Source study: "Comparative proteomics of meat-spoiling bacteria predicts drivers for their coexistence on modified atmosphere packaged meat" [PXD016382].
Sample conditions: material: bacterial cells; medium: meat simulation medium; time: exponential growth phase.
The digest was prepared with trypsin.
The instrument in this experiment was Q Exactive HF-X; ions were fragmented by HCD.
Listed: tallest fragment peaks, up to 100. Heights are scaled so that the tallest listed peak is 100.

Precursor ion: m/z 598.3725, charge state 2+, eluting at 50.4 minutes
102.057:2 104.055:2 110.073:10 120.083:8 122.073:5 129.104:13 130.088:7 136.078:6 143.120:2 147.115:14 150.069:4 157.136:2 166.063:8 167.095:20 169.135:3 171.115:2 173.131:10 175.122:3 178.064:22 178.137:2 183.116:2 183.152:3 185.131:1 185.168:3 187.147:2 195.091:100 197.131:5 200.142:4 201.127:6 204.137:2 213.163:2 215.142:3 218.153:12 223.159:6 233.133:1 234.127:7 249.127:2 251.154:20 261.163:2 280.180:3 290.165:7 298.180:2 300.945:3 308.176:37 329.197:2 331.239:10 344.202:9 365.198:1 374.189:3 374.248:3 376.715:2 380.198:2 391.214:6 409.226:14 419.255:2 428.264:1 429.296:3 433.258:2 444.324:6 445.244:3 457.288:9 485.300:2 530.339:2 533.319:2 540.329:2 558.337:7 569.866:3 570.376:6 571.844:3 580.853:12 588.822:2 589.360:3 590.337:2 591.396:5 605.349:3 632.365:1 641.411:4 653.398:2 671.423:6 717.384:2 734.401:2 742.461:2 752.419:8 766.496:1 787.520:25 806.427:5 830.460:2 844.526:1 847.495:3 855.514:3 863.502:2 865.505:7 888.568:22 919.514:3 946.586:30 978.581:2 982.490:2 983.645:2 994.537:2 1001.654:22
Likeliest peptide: GHLTPVFILAK
Probability: 99%
Mods: none | Chemical formula: C58H94N14O13 | Monoisotopic mass: 1194.7125 Da | Mass error: +15.0 ppm | Backbone bonds with an ion: 9 of 10 | Observed mass: 1194.730 Da | Residues the ladder does not order: P5-V6
Peak identities:
- 195.091: b2
- 308.176: b3
- 787.520: y7
- 888.568: y8
- 1001.654: y9
- 167.095: a2
- 251.154: internal HL
- 409.226: b4
- 147.115: y1
- 129.104: y1-H2O
- 218.153: y2
- 331.239: y3
- 110.073: imm H
- 457.288: internal PVFI
- 344.202: internal PVF
- 120.083: imm F
- 752.419: b7
- 865.505: b8
- 290.165: b3-H2O
- 130.088: y1-NH3
- 201.127: y2-NH3
- 570.376: internal PVFIL
- 223.159: internal HL-CO
- 444.324: y4
- 391.214: b4-H2O
- 197.131: internal PV
- 591.396: y5
- 641.411: internal PVFILA
- 200.142: y2-H2O
- 215.142: internal LT
- 569.866: y10 2+
- 847.495: b8-H2O
- 374.248: internal FIL
- 169.135: internal PV-CO
- 280.180: a3
- 605.349: b6
- 187.147: internal LT-CO
- 433.258: b8 2+
- 376.715: b7 2+
- 983.645: y9-H2O
- 157.136: internal LA-CO
- 298.180: internal TPV
- 261.163: internal FI
- 185.131: internal LA